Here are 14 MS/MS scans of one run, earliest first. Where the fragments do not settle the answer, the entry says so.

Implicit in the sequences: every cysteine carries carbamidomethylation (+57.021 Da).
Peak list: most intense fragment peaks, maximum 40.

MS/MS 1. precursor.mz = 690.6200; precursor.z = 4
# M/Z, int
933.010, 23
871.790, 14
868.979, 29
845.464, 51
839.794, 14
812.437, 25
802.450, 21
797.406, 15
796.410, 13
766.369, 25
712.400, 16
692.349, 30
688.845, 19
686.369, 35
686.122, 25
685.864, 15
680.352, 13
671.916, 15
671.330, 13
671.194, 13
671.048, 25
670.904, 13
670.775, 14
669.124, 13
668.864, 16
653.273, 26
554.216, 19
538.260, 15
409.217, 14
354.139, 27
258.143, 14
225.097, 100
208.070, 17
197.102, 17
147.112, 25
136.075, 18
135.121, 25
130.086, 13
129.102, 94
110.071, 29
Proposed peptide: SHEAEVLKQLAEKREHEKEVLQK isolated at M+1
How sure: 85%
Other candidates: anything else, probability 15%
Formula: C119H200N36O39
Bond coverage: 9 of 22
Protein's organism: Homo sapiens
Assignments: 225.097 is b2, 129.102 is y1-18, 845.464 is y21^3, 686.369 is p-17^4 M+1, 110.071 is immonium H, 868.979 is y14^2, 354.139 is b3, 686.122 is p-17^4, 147.112 is y1, 812.437 is y13^2, 766.369 is b7, 933.010 is y15^2, 802.450 is y20^3, 554.216 is b5, 197.102 is a2, 712.400 is y11^2, 685.864 is p-18^4, 258.143 is y2-17, 130.086 is y1-17

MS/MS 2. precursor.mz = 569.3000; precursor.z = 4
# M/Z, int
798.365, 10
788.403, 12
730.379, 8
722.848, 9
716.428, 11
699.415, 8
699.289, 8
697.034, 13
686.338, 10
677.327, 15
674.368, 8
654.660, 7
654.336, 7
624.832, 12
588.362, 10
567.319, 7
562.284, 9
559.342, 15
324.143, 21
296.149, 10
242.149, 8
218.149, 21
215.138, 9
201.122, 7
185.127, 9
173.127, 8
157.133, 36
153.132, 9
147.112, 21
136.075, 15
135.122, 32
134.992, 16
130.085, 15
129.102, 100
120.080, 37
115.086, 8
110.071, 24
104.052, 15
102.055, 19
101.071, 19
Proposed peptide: ALKDEEKMELQEIQLKEAK isolated at M+1
How sure: 80%
Other candidates: ALKDEEKMELQ[+0.9840]EIQLKEAK, probability 5%; anything else, probability 15%
The 1 Da shift has two readings: isotope or deamidation.
Protein's organism: Homo sapiens
Assignments, taking the likeliest candidate: 129.102 is y1-18, 157.133 is a2, 147.112 is y1, 218.149 is y2, 102.055 is immonium E, 101.071 is immonium Q, 104.052 is immonium M, 130.085 is y1-17, 697.034 is y17^3, 716.428 is y6, 588.362 is y5, 686.338 is b6, 722.848 is b12^2, 185.127 is b2, 730.379 is y12^2, 699.415 is y6-17, 201.122 is y2-17, 654.336 is y16^3

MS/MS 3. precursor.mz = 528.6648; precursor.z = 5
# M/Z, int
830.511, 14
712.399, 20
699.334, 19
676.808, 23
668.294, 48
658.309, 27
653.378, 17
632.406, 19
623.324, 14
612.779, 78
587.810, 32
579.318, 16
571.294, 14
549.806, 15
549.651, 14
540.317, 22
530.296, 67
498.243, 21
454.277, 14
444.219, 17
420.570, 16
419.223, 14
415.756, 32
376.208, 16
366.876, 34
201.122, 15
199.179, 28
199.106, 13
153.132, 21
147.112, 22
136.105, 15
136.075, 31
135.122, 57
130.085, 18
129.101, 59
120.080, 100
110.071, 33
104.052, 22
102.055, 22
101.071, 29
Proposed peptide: FHRVIKDFMIQGGDFTRGDGTGGK
How sure: 90%
Other candidates: none in contention
Formula: C116H179N35O34S
Bond coverage: 7 of 23
Protein's organism: Homo sapiens
Assignments: 120.080 is immonium F, 612.779 is y13^2, 129.101 is y1-18, 668.294 is y14-17^2, 110.071 is immonium H, 587.810 is b9^2, 101.071 is immonium Q, 676.808 is y14^2, 104.052 is immonium M, 147.112 is y1, 498.243 is y10^2, 130.085 is y1-17, 653.378 is b5, 419.223 is y5

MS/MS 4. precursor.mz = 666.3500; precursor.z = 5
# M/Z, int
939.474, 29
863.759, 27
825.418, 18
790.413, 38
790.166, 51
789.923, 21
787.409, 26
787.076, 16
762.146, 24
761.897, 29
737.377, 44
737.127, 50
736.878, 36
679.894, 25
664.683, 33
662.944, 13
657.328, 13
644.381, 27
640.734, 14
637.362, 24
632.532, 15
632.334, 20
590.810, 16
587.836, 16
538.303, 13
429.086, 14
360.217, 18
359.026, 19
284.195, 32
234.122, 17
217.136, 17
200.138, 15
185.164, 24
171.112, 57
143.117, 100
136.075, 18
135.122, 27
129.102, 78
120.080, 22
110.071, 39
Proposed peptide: AVIVKN[+0.9840]IDDGTSDRPYSHALVAGIDRYPRK
How sure: 65%
Other candidates: AVIVKNIDDGTSDRPYSHALVAGIDRYPRK isolated at M+1, probability 25%
The 1 Da shift has two readings: isotope or deamidation.
Protein's organism: Homo sapiens
Assignments, taking the likeliest candidate: 143.117 is a2, 129.102 is y1-18, 171.112 is b2, 110.071 is immonium H, 284.195 is b3, 863.759 is y23^3, 644.381 is y11^2, 787.409 is y21^3 M+1, 679.894 is y12^2, 632.334 is y28^5, 360.217 is y5^2, 825.418 is y22^3, 136.075 is immonium Y, 587.836 is y10^2, 787.076 is y21^3, 632.532 is y28^5 M+1, 662.944 is p-17^5, 538.303 is y9^2, 657.328 is b18^3

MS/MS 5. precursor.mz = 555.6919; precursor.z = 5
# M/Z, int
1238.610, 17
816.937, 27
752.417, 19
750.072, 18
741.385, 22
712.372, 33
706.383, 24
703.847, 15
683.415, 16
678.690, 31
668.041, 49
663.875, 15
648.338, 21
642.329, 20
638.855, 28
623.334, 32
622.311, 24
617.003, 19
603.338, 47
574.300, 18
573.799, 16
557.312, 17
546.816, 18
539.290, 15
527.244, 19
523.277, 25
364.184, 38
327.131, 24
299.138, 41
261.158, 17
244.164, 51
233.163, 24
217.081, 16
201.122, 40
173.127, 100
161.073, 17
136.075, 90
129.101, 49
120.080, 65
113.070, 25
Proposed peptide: SIYYITGESKEQVANSAFVERVRK
How sure: 90%
Other candidates: none in contention
Formula: C123H196N34O39
Bond coverage: 9 of 23
Protein's organism: Homo sapiens
Assignments: 173.127 is a2, 136.075 is immonium Y, 120.080 is immonium F, 129.101 is y1-18, 603.338 is y10^2, 299.138 is int(YY-28), 201.122 is b2, 364.184 is b3, 712.372 is y19^3, 678.690 is y18^3, 638.855 is y11^2, 816.937 is y14^2, 622.311 is b5-18, 327.131 is int(YY), 741.385 is b6, 527.244 is b4, 752.417 is y13^2, 750.072 is y20^3, 217.081 is int(ES)

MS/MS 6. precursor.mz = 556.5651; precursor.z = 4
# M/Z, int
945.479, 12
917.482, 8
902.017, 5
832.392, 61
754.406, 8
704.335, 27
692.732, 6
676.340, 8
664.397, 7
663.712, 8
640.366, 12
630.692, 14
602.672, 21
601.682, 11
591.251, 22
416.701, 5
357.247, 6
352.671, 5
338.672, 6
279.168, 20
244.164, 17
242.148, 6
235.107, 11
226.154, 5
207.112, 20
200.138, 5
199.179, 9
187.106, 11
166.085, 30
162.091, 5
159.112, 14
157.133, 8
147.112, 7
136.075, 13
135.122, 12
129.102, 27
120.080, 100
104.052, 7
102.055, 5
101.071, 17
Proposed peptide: FSVSPVVRVAVEAKNPADLPK
How sure: 90%
Other candidates: none in contention
Formula: C101H167N27O29
Bond coverage: 9 of 20
Protein's organism: Homo sapiens
Assignments: 120.080 is immonium F, 129.102 is y1-18, 207.112 is a2, 244.164 is y2, 630.692 is y18^3, 640.366 is y6, 235.107 is b2, 601.682 is y17^3, 663.712 is y19^3, 754.406 is y7, 147.112 is y1, 692.732 is y20^3, 357.247 is y3, 102.055 is immonium E, 226.154 is y2-18, 902.017 is y17^2

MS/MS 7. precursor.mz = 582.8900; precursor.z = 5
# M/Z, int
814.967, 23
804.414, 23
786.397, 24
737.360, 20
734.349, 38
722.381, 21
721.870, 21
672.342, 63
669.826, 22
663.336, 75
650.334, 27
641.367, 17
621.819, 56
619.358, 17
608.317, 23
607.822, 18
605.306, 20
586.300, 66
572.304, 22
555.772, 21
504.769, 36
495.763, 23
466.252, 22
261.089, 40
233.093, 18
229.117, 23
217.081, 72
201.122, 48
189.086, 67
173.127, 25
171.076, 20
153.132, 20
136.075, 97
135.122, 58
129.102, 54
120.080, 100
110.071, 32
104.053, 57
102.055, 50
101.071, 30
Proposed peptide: RSRGFGFVTYATVEEVDAAMNARPHK isolated at M+1
How sure: 90%
Other candidates: none in contention
Formula: C127H197N39O38S
Bond coverage: 8 of 25
Assignments: 120.080 is immonium F, 136.075 is immonium Y, 663.336 is b12-18^2, 586.300 is b10^2, 672.342 is b12^2, 104.053 is immonium M, 621.819 is b11^2, 129.102 is y1-18, 102.055 is immonium E, 201.122 is int(VT), 734.349 is y13^2, 504.769 is b9^2, 110.071 is immonium H, 173.127 is int(VT-28), 786.397 is b14^2, 229.117 is int(VE), 495.763 is b9-18^2, 669.826 is y12^2, 721.870 is b13^2, 555.772 is y10^2, 605.306 is y11^2

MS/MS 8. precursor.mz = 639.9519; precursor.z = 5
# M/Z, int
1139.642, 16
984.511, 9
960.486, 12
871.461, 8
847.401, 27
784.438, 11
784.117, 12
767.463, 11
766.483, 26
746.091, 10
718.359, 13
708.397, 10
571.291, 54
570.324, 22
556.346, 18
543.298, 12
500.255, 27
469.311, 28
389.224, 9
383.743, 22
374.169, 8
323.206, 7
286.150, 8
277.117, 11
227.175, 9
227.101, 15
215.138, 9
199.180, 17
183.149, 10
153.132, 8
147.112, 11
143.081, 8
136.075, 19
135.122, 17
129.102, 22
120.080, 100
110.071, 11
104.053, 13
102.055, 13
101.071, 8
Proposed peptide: RASGQAFELILSPRSKESVPEFPLSPPKK
How sure: 90%
Other candidates: none in contention
Formula: C145H235N39O42
Bond coverage: 11 of 28
Protein's organism: Homo sapiens
Assignments: 120.080 is immonium F, 571.291 is b6, 469.311 is y4, 500.255 is b5, 847.401 is b8, 766.483 is y7, 383.743 is y7^2, 570.324 is y10^2, 129.102 is y1-18, 556.346 is y5, 199.180 is int(LI-28), 1139.642 is y10, 227.101 is int(PE), 102.055 is immonium E, 718.359 is b7, 960.486 is b9, 543.298 is a6, 277.117 is int(FE), 147.112 is y1, 708.397 is y19^3, 746.091 is y20^3, 227.175 is int(LI), 101.071 is immonium Q, 374.169 is int(PEF), 286.150 is b6^2, 323.206 is int(PPK)

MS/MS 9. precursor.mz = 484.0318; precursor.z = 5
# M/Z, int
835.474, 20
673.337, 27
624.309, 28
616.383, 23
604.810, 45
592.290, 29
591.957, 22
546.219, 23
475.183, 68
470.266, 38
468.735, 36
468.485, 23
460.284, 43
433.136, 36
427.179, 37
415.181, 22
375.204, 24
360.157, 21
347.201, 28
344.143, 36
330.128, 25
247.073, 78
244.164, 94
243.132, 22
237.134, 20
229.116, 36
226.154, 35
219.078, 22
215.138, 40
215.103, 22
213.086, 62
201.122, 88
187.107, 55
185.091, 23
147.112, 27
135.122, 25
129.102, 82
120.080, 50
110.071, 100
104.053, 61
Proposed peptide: MDIDAPDVDVHGPDWHLKMPK
How sure: 99%
Other candidates: none in contention
Formula: C107H162N28O32S2
Bond coverage: 12 of 20
Protein's organism: Homo sapiens
Assignments: 110.071 is immonium H, 244.164 is y2, 201.122 is int(DI-28), 129.102 is y1-18, 247.073 is b2, 475.183 is b4, 213.086 is int(PD), 104.053 is immonium M, 187.107 is int(DV-28), 604.810 is y10^2, 470.266 is y7^2, 427.179 is int(PDVD), 229.116 is int(DI), 344.143 is int(DID), 226.154 is y2-18, 592.290 is y15^3 M+1, 624.309 is y16^3, 673.337 is y11^2, 147.112 is y1, 330.128 is int(DVD), 375.204 is y3, 616.383 is y5, 546.219 is b5, 185.091 is int(PD-28), 215.103 is int(DV), 415.181 is int(DIDA), 219.078 is a2, 591.957 is y15^3, 360.157 is b3, 237.134 is int(VH)

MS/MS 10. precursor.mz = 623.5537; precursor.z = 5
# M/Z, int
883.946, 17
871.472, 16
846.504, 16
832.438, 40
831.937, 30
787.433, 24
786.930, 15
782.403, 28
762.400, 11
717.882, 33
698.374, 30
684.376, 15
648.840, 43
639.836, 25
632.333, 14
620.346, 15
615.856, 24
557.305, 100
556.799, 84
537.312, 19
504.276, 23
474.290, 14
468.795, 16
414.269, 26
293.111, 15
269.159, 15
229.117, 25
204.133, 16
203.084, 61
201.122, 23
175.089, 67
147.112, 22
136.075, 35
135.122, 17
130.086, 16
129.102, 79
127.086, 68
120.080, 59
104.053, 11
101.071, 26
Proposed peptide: RLIGRTWNDPSVQQDIKFLPFKVVEK
How sure: 90%
Other candidates: none in contention
Formula: C144H229N39O38
Bond coverage: 8 of 25
Protein's organism: Homo sapiens
Assignments: 557.305 is b9^2 M+1, 556.799 is b9^2, 129.102 is y1-18, 127.086 is b2-17^2, 120.080 is immonium F, 648.840 is b11^2, 698.374 is b12^2, 101.071 is immonium Q, 639.836 is b11-18^2, 504.276 is int(DIKF), 147.112 is y1, 883.946 is b15^2, 846.504 is y7, 130.086 is y1-17, 474.290 is y4, 762.400 is b13^2

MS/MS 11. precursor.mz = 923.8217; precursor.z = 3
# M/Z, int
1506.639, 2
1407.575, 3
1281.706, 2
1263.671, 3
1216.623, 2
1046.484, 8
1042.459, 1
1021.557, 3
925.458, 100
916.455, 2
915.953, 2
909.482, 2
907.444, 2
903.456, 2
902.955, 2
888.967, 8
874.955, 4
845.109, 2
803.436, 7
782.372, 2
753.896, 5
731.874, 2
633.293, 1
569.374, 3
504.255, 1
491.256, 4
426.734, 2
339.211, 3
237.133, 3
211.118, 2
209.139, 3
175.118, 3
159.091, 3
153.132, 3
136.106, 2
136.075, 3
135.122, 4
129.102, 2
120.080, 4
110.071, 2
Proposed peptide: HVPRAVFVDLEPTVIDEVRTGTYR
How sure: 90%
Other candidates: none in contention
Formula: C124H197N35O37
Bond coverage: 6 of 23
Assignments: 753.896 is y13^2, 491.256 is y8^2, 874.955 is y15^2, 120.080 is immonium F, 209.139 is a2, 1021.557 is b9, 237.133 is b2, 136.075 is immonium Y, 175.118 is y1, 1263.671 is b11, 426.734 is y7^2, 110.071 is immonium H, 845.109 is y22^3

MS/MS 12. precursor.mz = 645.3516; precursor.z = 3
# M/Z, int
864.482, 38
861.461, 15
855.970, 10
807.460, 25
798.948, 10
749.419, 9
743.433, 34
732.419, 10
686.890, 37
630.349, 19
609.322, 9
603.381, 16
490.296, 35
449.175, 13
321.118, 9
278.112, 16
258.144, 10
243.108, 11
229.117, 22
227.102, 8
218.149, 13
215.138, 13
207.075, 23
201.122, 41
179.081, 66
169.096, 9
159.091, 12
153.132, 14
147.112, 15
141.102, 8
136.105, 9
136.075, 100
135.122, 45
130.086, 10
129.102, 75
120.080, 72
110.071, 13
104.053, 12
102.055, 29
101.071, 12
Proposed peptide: [+43.0058]-YNQLLRIEEELGSKAK
How sure: 99%
Other candidates: none in contention
Formula: C84H140N24O28
Bond coverage: 11 of 15
Protein's organism: Homo sapiens
Assignments: 136.075 is immonium Y, 129.102 is y1-18, 179.081 is a1, 201.122 is y2-17, 864.482 is y15^2, 686.890 is y12^2, 490.296 is y5, 743.433 is y13^2, 102.055 is immonium E, 807.460 is y14^2, 207.075 is b1, 630.349 is y11^2, 603.381 is y6, 147.112 is y1, 861.461 is y8, 218.149 is y2, 449.175 is b3, 101.071 is immonium Q, 243.108 is int(NQ), 732.419 is y7, 258.144 is int(LGS), 798.948 is y14-17^2, 855.970 is y15-17^2, 130.086 is y1-17, 321.118 is b2

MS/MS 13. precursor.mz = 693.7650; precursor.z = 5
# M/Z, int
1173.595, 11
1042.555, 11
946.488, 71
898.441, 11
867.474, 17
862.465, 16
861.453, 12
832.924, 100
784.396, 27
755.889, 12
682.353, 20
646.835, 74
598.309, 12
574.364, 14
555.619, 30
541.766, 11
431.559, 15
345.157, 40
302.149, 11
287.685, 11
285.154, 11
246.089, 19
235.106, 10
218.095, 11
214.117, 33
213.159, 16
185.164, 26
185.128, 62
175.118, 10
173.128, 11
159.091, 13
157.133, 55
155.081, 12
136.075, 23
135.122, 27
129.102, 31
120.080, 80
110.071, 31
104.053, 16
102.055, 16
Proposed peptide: LAVNMVPFPRLHFFMPGFAPLTSRGSQQYR
How sure: 90%
Other candidates: none in contention
Formula: C161H242N44O38S2
Bond coverage: 11 of 29
Assignments: 832.924 is y15^2, 120.080 is immonium F, 646.835 is y11^2, 946.488 is y24^3, 185.128 is b2, 157.133 is a2, 345.157 is int(VNM), 214.117 is int(VN), 110.071 is immonium H, 555.619 is y15^3, 784.396 is y14^2, 136.075 is immonium Y, 682.353 is y12^2, 246.089 is int(NM), 104.053 is immonium M, 431.559 is y11^3, 155.081 is int(PG), 755.889 is y13^2, 598.309 is y10^2, 898.441 is y16^2, 218.095 is int(NM-28), 541.766 is y9^2, 302.149 is int(PGF), 285.154 is int(AVN), 175.118 is y1

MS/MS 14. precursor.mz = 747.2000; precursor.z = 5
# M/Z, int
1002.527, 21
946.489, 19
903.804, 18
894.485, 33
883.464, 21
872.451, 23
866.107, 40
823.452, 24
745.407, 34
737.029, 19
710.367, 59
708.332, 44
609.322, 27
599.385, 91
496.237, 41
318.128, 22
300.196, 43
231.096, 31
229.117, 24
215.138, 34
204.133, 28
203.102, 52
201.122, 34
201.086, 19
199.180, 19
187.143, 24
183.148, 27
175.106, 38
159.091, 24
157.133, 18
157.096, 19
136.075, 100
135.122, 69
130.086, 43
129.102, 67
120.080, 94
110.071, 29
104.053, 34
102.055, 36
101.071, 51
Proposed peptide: TTDLLTDWEKTKPVTGNLRPEEALQALTIYEGK isolated at M+1
How sure: 80%
Other candidates: TTDLLTDWEKTKPVTGNLRPEEALQ[+0.9840]ALTIYEGK, probability 5%; TTDLLTDWEKTKPVTGN[+0.9840]LRPEEALQALTIYEGK, probability 5%
Protein's organism: Homo sapiens
Assignments, taking the likeliest candidate: 136.075 is immonium Y, 129.102 is y1-18, 710.367 is y6, 203.102 is b2, 101.071 is immonium Q, 130.086 is y1-17, 496.237 is y4, 866.107 is b23^3, 175.106 is a2, 102.055 is immonium E, 894.485 is y8, 204.133 is y2, 609.322 is y5, 823.452 is y7, 159.091 is immonium W, 318.128 is b3, 946.489 is b25^3, 903.804 is b24^3

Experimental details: Taxon: Homo sapiens. Proteomic profiling of the brain-metastatic breast cancer cell line 231-BR, looking for biomarkers and therapeutic targets of brain metastasis. The runs appear to be fractions or samples (S1-S4) with replicate injections. Proteins were digested with trypsin. Fragmentation technique: HCD.